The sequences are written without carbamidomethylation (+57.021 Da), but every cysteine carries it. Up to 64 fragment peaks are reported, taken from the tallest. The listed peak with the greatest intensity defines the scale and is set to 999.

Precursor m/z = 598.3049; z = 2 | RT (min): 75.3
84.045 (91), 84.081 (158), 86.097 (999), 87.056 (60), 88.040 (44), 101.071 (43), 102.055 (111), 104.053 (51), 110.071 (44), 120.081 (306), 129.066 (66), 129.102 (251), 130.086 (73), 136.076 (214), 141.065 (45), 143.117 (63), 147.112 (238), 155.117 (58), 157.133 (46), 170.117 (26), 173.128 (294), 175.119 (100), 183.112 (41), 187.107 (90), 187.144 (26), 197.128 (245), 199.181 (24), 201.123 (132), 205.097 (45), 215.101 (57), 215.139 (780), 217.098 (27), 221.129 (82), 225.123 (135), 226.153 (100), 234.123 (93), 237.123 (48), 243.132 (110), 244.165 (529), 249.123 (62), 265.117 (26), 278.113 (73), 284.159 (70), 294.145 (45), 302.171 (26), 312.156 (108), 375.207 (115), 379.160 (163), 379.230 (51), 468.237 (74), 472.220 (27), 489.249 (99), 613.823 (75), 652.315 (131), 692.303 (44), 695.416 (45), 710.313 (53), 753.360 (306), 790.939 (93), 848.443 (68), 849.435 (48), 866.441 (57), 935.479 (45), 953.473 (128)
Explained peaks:
- y1 +K, 147.112
- y2 +P, 244.165
- y3 +M, 375.207
- y4 +N, 489.249
- y5 +Y, 652.315
- y6 +T, 753.360
- y7 +L, 866.441
- y8 +S, 953.473
- b2 +EL, 243.132
- y1-H2O, 129.102
- y1-NH3, 130.086
- y2-H2O, 226.153
- y4-NH3, 472.220
- y7-H2O, 848.443
- y8-H2O++, 468.237
- b2-H2O, 225.123
- b3-H2O, 312.156
- a1, 102.055
- a2, 215.139
- a3, 302.171
- int. LS-CO, 173.128
- int. LS-H2O, 183.112
- int. LS, 201.123
- int. TY-CO, 237.123
- int. TY, 265.117
- int. YN, 278.113
- int. TYN, 379.160
- immonium E-H2O, 84.045
- immonium K-NH3, 84.081
- immonium L/I, 86.097
- immonium N, 87.056
- immonium M, 104.053
- immonium Y, 136.076
- y7-H2O isotope, 849.435
Best hit: ELSLTYNMPK
Est. probability: 0.99
PTMs: none
Molecular formula: C53H86N12O17S
Monoisotopic mass: 1194.5955 Da
Precursor error: -0.2 ppm
Backbone bonds with an ion: 8 of 9
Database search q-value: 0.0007
Measured neutral mass: 1194.595 Da
Order not shown by the fragments: E1-L2

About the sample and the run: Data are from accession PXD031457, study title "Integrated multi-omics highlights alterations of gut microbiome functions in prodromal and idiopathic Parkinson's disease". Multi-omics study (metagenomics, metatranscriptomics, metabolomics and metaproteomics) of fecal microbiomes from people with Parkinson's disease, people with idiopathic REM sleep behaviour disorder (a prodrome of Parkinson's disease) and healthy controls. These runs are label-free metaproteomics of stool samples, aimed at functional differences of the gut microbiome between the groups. Sample details: organism: human gut metagenome; material: feces. Digestion of the proteins employed trypsin. Acquired on Q Exactive HF.